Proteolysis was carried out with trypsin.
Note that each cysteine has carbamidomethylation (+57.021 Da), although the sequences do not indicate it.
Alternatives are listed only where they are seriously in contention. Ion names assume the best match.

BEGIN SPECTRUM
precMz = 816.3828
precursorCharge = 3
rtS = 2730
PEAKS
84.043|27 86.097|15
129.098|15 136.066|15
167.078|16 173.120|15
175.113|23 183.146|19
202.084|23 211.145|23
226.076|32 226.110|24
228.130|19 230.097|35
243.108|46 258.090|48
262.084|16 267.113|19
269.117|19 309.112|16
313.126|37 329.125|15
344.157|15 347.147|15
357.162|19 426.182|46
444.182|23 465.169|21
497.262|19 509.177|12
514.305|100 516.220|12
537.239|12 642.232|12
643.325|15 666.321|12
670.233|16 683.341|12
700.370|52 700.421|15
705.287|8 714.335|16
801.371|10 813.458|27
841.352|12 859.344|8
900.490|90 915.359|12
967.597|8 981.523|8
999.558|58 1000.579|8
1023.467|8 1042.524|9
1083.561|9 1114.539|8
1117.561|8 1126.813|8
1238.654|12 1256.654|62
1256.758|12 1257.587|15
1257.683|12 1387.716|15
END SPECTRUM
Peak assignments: 514.305 is y4 | 700.370 is y6 | 813.458 is y7 | 900.490 is y8 | 999.558 is y9 | 1256.654 is y11 | 1387.716 is y12 | 202.084 is b2 | 444.182 is b4 | 705.287 is b6 | 683.341 is y6-NH3 | 981.523 is y9-H2O | 1238.654 is y11-H2O | 1114.539 is y19-H2O++ | 313.126 is b3-NH3 | 426.182 is b4-H2O | 915.359 is b8-NH3 | 211.145 is int. PI | 230.097 is int. PC-CO | 243.108 is int. NQ | 258.090 is int. PC | 262.084 is int. TC | 344.157 is int. QNT | 347.147 is int. CVS | 357.162 is int. NQN | 84.043 is E-H2O immonium | 86.097 is L/I immonium
Interpretation: SNQNTCINQMPCVSLGEPIER
How sure: 0.99
Competing matches: n/a
Modifications: only the fixed ones | Formula: C98H163N31O36S3 | Matched intensity: 61% | Bond coverage: 10 of 20 | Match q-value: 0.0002